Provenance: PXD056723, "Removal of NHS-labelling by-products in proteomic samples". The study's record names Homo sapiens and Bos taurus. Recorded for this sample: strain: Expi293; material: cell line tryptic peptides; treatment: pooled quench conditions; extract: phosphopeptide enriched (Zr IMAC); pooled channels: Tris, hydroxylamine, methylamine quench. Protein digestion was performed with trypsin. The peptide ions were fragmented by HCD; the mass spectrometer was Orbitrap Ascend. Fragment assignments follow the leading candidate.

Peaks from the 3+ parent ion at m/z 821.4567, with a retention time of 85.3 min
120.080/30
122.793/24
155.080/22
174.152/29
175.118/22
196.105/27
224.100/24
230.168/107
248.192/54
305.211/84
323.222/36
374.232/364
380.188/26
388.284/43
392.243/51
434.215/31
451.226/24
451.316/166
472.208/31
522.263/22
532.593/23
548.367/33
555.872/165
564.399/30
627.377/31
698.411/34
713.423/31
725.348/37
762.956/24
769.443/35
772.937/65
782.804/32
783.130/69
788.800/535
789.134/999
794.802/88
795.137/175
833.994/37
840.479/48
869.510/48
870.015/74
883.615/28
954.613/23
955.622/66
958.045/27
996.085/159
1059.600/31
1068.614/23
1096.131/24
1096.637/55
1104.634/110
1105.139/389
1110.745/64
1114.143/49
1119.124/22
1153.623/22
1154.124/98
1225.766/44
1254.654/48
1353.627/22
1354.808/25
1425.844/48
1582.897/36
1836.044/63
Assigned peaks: [(451.316, "y1+ +K[TMTpro]"), (883.615, "y2+ +K[TMTpro]"), (1110.745, "y5+ +GGL"), (555.872, "y5++"), (1225.766, "y6+ +D"), (1354.808, "y7+ +E"), (1425.844, "y8+ +A"), (713.423, "y8++"), (762.956, "y9++ +V"), (833.994, "y11++ +AA"), (869.510, "y12++ +A"), (996.085, "y15++ +PGV"), (472.208, "b1+ +[TMTpro]-S[Phospho]"), (725.348, "b4+ +PGV"), (627.377, "b4-H3PO4+"), (698.411, "b5-H3PO4+"), (769.443, "b6-H3PO4+"), (840.479, "b7-H3PO4+"), (1254.654, "b11-H3PO4+"), (788.800, "precursor-H3PO4+++"), (305.211, "whole tag"), (789.134, "precursor-H3PO4+++ 13C"), (870.015, "y12++ 13C")]
Rank 1: [TMTpro]-S[Phospho]PGVAAAVAEDGGLK[TMTpro]K[TMTpro]
Chance of being right: 99%
Could also be: none
Chemical formula: C87[13C]21H184N21[15N]6O34P
Monoisotopic mass: 2461.3763 Da
Intensity explained: 53%
Backbone bonds with an ion: 10 of 15
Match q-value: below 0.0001
Protein's organism: Homo sapiens